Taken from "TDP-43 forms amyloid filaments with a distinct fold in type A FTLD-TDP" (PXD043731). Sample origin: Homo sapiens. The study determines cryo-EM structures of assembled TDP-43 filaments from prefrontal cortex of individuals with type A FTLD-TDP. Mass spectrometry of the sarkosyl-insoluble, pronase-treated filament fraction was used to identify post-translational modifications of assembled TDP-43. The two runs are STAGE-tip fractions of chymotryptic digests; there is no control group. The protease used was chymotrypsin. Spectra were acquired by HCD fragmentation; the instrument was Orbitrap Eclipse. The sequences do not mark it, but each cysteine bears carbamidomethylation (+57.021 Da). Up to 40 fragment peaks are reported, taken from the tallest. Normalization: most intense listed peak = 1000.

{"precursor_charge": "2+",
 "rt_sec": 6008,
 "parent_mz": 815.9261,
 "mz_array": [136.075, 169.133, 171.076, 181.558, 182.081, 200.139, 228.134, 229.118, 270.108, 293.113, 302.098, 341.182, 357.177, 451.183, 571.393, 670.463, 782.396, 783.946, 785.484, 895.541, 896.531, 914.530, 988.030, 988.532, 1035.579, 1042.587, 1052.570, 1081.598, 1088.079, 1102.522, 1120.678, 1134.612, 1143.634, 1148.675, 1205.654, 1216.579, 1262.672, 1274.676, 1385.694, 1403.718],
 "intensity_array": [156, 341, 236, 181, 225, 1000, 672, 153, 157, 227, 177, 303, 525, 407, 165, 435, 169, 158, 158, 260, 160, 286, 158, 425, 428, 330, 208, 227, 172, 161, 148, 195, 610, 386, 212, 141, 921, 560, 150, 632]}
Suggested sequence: N[Deamidated]GPVGAVRIGIIDGEY (confidence 85%); else something else (confidence 15%)
Mods: deamidation on N1 | Bonds covered: 6 of 15 | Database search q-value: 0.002 | Organism: Homo sapiens | Measured neutral mass: 1629.838 Da
Fragment assignments:
imm(Y) 136.075
y1+ 182.081
b3+ 270.108
y2-H2O+ 293.113
DGE internal 302.098
a12+ 1120.678
y10+ 1134.612
b12+ 1148.675
y11+ 1205.654
y12+ 1262.672
Probable second peptide in the scan: NIEMTQEDVRLIGL, charge 2, m/z 815.93; its peaks: b2+ 228.134, b3+ 357.177, y5+ 571.393, y6+ 670.463, y7+ 785.484, y8+ 914.530, y9+ 1042.587, y10+ 1143.634, y11+ 1274.676, y12+ 1403.718